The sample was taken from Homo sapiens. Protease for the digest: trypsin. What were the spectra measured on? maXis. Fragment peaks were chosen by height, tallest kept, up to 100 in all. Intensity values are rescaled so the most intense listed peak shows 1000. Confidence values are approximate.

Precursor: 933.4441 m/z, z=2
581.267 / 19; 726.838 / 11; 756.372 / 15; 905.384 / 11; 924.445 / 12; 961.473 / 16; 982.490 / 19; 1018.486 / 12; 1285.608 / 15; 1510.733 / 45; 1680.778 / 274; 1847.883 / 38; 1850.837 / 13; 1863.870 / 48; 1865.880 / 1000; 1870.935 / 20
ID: GQP[Oxidation]GPP[Oxidation]GPQGPP[Oxidation]GIGYEGR (doubtful, 30%); or anything else (leaning, 70%)
Precursor neutral mass: 1864.874 Da
Labelled peaks: {"1865.88": "precursor", "1680.78": "y17", "1510.73": "y15", "581.27": "y5", "961.47": "y9", "1285.61": "b14", "924.45": "precursor-H2O²⁺", "1018.49": "y10"}